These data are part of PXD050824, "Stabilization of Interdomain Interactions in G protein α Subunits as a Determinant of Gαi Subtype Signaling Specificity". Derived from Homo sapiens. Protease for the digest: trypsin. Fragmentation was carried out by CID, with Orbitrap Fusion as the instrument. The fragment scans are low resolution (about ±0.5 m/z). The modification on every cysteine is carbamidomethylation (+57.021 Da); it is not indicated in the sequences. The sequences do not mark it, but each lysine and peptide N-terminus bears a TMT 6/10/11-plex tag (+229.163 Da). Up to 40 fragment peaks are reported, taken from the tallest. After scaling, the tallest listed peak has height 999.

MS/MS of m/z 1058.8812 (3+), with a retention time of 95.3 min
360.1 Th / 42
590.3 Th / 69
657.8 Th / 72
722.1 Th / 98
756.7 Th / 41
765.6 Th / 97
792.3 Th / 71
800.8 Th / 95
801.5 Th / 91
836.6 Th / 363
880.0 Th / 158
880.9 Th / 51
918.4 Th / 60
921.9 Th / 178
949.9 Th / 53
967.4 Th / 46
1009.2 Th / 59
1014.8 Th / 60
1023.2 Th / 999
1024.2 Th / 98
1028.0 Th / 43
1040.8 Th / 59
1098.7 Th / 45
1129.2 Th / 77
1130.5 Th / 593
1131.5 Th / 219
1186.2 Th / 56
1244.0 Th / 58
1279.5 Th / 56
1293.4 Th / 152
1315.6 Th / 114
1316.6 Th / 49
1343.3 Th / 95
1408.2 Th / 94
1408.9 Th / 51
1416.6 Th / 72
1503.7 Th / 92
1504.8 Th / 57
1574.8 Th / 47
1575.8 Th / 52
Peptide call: KEGVILTNESAASTGQPDNDVTEGQR
Confidence in the match: secure
Formula: C126[13C]8H222N36[15N]2O50
Mass error: +0.4 ppm
Intensity explained: 79%
Backbone bonds with an ion: 12 of 25
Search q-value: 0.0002
From protein: RNA cytosine C(5)-methyltransferase NSUN2 (NSUN2, Q08J23)
Residues: 712-737
Taxon: Homo sapiens
Order not shown by the fragments: K1-L6, T7-E9, G15-Q16, P17-D18, D20-V21, T22-E23, G24-R26
Labelled peaks:
m/z 360.1: y3
m/z 590.3: y5
m/z 918.4: y8
m/z 1130.5: y10
m/z 1315.6: y12
m/z 1416.6: y13
m/z 1503.7: y14
m/z 1574.8: y15
m/z 1098.7: b6
m/z 722.1: b9++
m/z 765.6: b10++
m/z 800.8: b11++
m/z 836.6: b12++
m/z 880.0: b13++
m/z 1023.2: b16++
m/z 1129.2: b18++
m/z 1186.2: b19++
m/z 1293.4: b21++
m/z 1408.2: b23++
m/z 921.9: b14-H2O++ or b14-NH3++
m/z 1131.5: y10 isotope
m/z 1316.6: y12 isotope
m/z 1504.8: y14 isotope
m/z 1575.8: y15 isotope